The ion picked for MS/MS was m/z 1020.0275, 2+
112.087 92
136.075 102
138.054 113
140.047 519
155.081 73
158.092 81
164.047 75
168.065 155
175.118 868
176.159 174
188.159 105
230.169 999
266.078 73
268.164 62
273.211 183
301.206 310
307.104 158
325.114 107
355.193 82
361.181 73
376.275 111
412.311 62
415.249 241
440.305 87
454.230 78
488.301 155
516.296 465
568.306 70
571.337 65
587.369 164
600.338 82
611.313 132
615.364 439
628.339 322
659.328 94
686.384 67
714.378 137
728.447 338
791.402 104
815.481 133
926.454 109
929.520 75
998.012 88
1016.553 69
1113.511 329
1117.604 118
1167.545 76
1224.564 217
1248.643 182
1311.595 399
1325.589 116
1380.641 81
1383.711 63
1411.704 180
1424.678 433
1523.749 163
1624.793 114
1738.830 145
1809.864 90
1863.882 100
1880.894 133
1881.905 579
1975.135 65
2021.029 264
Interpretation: [+229.1629]-ANTVLSGGSTMYPGIADR (almost certain, 99%)
PTMs: a TMT 6/10/11-plex tag on the N-terminus
Intensity explained: 64%
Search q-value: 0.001
Measured neutral mass: 2038.040 Da
Termini: one end was not made by the enzyme
Stretches of unproven order: P13-I15, A16-D17
Fragment assignments: 230.17 is tag ion, 175.12 is y1, 516.30 is b3, 615.36 is b4, 1424.68 is y14, 1311.60 is y13, 728.45 is b5, 628.34 is y6, 301.21 is b1, 415.25 is b2, 1224.56 is y12, 273.21 is a1, 1248.64 is b11, 1411.70 is b12, 587.37 is a4, 1523.75 is y15, 488.30 is a3, 1738.83 is y17, 815.48 is b6, 611.31 is y6-17, 1117.60 is b10, 1624.79 is y16, 791.40 is y7, 136.08 is immonium Y, 112.09 is immonium R-17, 158.09 is y1-17, 454.23 is internal PGIAD, 1167.55 is y11, 929.52 is b8, 155.08 is internal PG, 361.18 is y3, 1016.55 is b9, 1383.71 is a12, 268.16 is internal PGI

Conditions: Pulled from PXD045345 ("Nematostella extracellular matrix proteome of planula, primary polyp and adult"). The biological source of the sample is Nematostella vectensis. Sample details: material: decellularized mesoglea (extracellular matrix). The enzyme used for digestion was trypsin. MS/MS acquired on Q Exactive.